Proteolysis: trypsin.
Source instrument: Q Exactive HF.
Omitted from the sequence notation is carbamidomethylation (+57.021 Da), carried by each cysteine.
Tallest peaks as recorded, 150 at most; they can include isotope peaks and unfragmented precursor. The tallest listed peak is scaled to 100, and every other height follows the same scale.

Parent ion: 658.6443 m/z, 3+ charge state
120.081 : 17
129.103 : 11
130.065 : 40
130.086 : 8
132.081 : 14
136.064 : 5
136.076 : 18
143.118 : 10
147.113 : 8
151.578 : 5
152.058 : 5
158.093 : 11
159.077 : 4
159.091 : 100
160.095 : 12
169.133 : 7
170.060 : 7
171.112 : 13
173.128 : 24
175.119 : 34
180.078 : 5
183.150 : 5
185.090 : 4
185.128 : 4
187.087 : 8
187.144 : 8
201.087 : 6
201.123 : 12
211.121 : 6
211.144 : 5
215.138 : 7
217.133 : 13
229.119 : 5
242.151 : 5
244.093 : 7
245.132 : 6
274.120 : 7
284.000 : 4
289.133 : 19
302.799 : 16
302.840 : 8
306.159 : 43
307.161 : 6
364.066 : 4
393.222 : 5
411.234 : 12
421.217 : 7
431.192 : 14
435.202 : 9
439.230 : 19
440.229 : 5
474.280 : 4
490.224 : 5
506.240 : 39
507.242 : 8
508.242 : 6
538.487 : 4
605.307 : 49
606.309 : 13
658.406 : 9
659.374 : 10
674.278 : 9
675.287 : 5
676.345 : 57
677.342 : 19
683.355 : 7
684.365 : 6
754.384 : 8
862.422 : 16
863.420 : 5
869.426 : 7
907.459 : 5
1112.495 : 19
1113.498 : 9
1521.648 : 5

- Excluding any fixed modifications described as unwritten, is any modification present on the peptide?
  Negative.

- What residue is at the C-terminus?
  Arginine (R).

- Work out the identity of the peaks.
  175.119 (y1) | 306.159 (y2) | 435.202 (y3) | 506.240 (y4) | 605.307 (y5) | 676.345 (y6) | 862.422 (y7) | 201.123 (b2) | 439.230 (b4) | 683.355 (b6) | 754.384 (b7) | 1112.495 (b10) | 158.093 (y1-NH3) | 289.133 (y2-NH3) | 421.217 (b4-H2O) | 173.128 (a2) | 411.234 (a4) | 143.118 (AV-CO internal) | 171.112 (AV internal) | 187.144 (LT-CO internal) | 201.087 (AE internal) | 215.138 (LT internal) | 242.151 (AVA internal) | 244.093 (DQ internal) | 431.192 (PFAD internal) | 674.278 (PFADQD internal) | 120.081 (imm F) | 159.091 (imm W) | 160.095 (imm W+i) | 307.161 (y2+i) | 440.229 (b4+i) | 507.242 (y4+i) | 508.242 (y4+2i) | 606.309 (y5+i) | 675.287 (PFADQD internal+i) | 684.365 (b6+i) | 863.420 (y7+i) | 1113.498 (b10+i)

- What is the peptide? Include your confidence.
  SLTHPFADQDWAVAEMR [very strong]

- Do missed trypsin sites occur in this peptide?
  There are none.

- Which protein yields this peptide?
  Exoribonuclease 2 (rnb, B4EW02, Proteus mirabilis), residues 119 to 135.

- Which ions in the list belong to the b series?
  b2, b4, b6, b7 and b10.